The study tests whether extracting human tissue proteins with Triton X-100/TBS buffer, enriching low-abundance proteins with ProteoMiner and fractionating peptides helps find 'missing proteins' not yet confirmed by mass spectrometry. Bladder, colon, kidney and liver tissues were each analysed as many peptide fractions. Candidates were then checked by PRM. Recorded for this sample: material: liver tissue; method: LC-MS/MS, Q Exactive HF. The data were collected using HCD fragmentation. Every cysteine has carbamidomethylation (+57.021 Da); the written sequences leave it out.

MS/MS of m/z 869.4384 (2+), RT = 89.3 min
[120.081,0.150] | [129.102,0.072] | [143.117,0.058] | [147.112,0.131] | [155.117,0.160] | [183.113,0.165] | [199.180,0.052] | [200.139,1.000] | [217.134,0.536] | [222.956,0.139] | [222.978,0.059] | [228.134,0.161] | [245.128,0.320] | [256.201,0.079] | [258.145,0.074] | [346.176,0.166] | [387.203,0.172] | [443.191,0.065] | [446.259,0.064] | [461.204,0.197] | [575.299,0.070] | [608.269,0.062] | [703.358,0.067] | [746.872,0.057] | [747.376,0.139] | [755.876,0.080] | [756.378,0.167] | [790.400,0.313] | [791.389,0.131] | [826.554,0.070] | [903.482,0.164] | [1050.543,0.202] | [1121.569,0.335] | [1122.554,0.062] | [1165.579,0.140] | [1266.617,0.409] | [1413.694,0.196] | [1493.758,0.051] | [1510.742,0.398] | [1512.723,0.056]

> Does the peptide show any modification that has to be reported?
Negative.

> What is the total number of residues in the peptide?
Residue count: 15.

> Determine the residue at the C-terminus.
K = lysine.

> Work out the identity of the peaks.
147.112,y1 +K
446.259,y4 +GLE
575.299,y5 +E
703.358,y6 +Q
790.400,y7 +S
903.482,y8 +L
1050.543,y9 +F
1165.579,y10 +D
1266.617,y11 +T
1413.694,y12 +F
1510.742,y13 +P
755.876,y13(2+)
228.134,b2 +NI
129.102,y1-18
258.145,y2-18
746.872,y13-18(2+)
747.376,y13-17(2+)
200.139,a2
217.134,int PF-28
245.128,int PF
346.176,int PFT
461.204,int PFTD
608.269,int PFTDF
120.081,F immonium

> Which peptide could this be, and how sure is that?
{"NIPFTDFLSQEGLEK": 0.99}

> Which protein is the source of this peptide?
3-mercaptopyruvate sulfurtransferase (MPST, P25325), residues 210 to 224.

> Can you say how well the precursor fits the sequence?
Theory gives m/z 869.4383; the error is then +0.1 ppm.